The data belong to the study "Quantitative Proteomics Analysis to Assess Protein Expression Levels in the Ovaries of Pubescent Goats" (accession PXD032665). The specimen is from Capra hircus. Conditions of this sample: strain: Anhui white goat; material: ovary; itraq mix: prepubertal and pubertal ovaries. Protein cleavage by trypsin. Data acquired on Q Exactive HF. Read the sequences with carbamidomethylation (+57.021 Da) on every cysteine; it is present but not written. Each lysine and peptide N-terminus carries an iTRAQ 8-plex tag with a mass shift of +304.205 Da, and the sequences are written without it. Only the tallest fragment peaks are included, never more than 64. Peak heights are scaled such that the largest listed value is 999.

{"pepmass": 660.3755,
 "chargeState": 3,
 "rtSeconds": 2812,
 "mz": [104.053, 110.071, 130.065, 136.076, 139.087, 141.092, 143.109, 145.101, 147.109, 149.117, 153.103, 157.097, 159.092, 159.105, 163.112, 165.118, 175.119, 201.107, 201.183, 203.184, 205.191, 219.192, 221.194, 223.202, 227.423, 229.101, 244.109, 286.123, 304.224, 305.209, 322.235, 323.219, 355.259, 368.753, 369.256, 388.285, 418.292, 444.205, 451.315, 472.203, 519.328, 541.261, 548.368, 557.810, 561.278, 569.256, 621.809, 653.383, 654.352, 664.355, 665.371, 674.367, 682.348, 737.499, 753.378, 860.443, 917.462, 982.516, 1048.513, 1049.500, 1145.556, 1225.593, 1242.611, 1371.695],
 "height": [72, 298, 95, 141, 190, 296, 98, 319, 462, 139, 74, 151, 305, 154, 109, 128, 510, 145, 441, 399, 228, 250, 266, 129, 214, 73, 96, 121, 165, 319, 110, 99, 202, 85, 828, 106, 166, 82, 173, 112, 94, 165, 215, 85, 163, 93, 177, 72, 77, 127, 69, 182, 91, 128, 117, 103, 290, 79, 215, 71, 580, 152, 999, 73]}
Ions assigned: 175.119 [y1+] | 561.278 [y4+] | 674.367 [y5+] | 860.443 [y6+] | 917.462 [y7+] | 1048.513 [y8+] | 1145.556 [y9+] | 1242.611 [y10+] | 621.809 [y10++] | 369.256 [b1++] | 653.383 [b6++] | 1225.593 [y10-NH3+] | 286.123 [internal PMG] | 472.203 [internal PMGW] | 569.256 [internal PPMGW] | 104.053 [immonium M] | 159.092 [immonium W]
Candidate sequences:
* KPPMGWLAWER, probability 0.99
Molecular formula: C79[13C]14H143N23[15N]2O20S
Calculated mass: 1978.1072 Da
Intensity explained: 39%
Backbone bonds with an ion: 8 of 10
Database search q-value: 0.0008
Measured neutral mass: 1978.105 Da